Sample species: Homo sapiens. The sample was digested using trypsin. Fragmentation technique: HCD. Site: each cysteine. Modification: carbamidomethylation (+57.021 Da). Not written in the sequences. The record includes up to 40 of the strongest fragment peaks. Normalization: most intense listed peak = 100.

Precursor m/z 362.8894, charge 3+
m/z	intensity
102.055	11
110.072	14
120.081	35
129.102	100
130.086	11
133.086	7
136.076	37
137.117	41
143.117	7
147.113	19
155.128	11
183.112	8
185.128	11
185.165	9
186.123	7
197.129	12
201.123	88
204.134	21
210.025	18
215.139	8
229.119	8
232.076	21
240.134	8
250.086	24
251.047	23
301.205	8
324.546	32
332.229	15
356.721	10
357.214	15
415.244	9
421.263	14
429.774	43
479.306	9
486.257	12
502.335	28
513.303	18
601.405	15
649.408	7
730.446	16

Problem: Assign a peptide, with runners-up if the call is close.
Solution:
1) DIKEVGLKGK | 0.99

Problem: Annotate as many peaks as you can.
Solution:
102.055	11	E immonium
110.072	14	unknown
120.081	35	unknown
129.102	100	y1-H2O+
130.086	11	y1-NH3+
133.086	7	unknown
136.076	37	unknown
137.117	41	unknown
143.117	7	unknown
147.113	19	y1+
155.128	11	unknown
183.112	8	unknown
185.128	11	unknown
185.165	9	unknown
186.123	7	y2-H2O+
197.129	12	unknown
201.123	88	a2+
204.134	21	y2+
210.025	18	unknown
215.139	8	unknown
229.119	8	b2+
232.076	21	unknown
240.134	8	unknown
250.086	24	unknown
251.047	23	unknown
301.205	8	y6++
324.546	32	y9+++
332.229	15	y3+
356.721	10	y7-H2O++
357.214	15	b3+
415.244	9	unknown
421.263	14	y8-NH3++
429.774	43	y8++
479.306	9	unknown
486.257	12	b4+
502.335	28	y5+
513.303	18	unknown
601.405	15	y6+
649.408	7	unknown
730.446	16	y7+